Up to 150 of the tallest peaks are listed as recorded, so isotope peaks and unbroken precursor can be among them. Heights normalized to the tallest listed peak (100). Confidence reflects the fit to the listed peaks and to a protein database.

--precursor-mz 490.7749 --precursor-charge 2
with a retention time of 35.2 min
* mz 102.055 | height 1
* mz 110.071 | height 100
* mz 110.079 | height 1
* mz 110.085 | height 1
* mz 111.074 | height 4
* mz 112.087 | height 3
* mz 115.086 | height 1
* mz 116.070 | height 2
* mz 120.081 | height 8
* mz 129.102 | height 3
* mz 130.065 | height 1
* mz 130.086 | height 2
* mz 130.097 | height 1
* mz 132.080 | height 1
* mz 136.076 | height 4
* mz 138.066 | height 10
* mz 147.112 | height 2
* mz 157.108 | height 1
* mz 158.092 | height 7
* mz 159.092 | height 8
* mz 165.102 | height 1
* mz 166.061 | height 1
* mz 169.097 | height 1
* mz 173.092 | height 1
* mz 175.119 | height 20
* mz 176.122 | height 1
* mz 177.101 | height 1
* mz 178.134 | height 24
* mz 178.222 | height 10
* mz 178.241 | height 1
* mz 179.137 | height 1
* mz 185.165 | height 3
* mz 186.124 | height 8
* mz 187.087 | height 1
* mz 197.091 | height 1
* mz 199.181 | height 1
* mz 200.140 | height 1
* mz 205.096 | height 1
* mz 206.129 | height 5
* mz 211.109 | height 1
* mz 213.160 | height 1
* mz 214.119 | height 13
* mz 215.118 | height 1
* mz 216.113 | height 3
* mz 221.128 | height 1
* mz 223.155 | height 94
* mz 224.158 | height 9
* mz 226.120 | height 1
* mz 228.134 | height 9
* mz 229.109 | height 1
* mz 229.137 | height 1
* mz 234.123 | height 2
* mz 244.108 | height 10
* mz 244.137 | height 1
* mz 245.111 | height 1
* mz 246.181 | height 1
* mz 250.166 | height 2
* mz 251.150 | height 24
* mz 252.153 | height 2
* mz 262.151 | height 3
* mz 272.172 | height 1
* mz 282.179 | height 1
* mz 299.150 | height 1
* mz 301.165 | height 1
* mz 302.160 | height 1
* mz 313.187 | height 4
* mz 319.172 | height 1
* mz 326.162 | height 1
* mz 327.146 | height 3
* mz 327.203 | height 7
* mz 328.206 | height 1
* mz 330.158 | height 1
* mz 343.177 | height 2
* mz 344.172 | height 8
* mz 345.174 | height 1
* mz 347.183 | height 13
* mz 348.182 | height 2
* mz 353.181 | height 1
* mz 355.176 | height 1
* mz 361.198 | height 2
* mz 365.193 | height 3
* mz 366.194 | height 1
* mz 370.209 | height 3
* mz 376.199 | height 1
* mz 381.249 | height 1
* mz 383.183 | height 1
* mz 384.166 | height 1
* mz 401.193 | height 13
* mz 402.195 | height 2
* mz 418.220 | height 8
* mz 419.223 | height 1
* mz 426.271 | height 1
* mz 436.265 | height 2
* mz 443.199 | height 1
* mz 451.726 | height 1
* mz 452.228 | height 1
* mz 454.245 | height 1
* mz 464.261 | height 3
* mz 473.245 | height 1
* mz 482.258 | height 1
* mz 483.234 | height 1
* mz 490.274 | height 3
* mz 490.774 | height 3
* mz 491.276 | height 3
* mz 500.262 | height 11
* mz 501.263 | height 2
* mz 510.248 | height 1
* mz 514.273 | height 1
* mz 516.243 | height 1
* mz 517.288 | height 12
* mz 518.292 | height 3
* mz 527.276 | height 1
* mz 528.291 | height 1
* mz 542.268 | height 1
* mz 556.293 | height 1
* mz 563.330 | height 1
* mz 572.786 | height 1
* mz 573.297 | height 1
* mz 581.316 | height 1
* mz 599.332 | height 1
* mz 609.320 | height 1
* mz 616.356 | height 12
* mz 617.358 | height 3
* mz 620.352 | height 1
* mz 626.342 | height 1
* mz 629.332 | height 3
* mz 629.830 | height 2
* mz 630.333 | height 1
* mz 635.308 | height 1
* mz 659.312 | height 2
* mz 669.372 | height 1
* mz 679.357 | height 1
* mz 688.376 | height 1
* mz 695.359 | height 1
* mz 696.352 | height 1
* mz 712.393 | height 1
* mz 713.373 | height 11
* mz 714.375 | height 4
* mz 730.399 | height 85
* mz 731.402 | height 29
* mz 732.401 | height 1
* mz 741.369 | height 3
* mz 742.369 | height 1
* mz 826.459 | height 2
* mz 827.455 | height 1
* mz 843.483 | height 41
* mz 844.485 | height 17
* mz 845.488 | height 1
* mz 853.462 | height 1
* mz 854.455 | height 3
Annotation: 175.12 -> y1, 361.20 -> y2, 418.22 -> y3, 517.29 -> y4, 616.36 -> y5, 730.40 -> y6, 843.48 -> y7, 251.15 -> b2, 365.19 -> b3, 464.26 -> b4, 563.33 -> b5, 620.35 -> b6, 157.11 -> y1-H2O, 158.09 -> y1-NH3, 344.17 -> y2-NH3, 401.19 -> y3-NH3, 500.26 -> y4-NH3, 599.33 -> y5-NH3, 713.37 -> y6-NH3, 826.46 -> y7-NH3, 347.18 -> b3-H2O, 223.16 -> a2, 436.27 -> a4, 482.26 -> p-NH3^2+, 490.77 -> p^2+, 186.12 -> NV-CO internal, 200.14 -> IN-CO internal, 214.12 -> NV internal, 216.11 -> GW-CO internal, 228.13 -> IN internal, 244.11 -> GW internal, 313.19 -> NVV internal, 327.20 -> INV internal, 343.18 -> VGW internal, 370.21 -> NVVG internal, 426.27 -> INVV internal, 110.07 -> immonium H, 112.09 -> immonium R-NH3, 159.09 -> immonium W, 111.07 -> immonium H isotope, 176.12 -> y1 isotope, 224.16 -> a2 isotope, 229.14 -> IN internal isotope, 245.11 -> GW internal isotope, 252.15 -> b2 isotope, 328.21 -> INV internal isotope, 345.17 -> y2-NH3 isotope, 348.18 -> b3-H2O isotope, 366.19 -> b3 isotope, 402.20 -> y3-NH3 isotope, 419.22 -> y3 isotope, 491.28 -> p^2+ isotope, 501.26 -> y4-NH3 isotope, 518.29 -> y4 isotope, 617.36 -> y5 isotope, 714.38 -> y6-NH3 isotope, 731.40 -> y6 isotope, 732.40 -> y6 2nd isotope, 844.49 -> y7 isotope, 845.49 -> y7 2nd isotope
Hits: {"HINVVGWR": "almost certain, 99%"}
Mods: none
Calculated mass: 979.5352 Da
Error: +0.1 ppm
Precursor neutral mass: 979.535 Da

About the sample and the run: Origin (species): Arabidopsis thaliana. Conditions of this sample: strain: Col-0; method: IP-MS, 140 min gradient, Orbitrap. Enzyme: trypsin. Fragmented by HCD.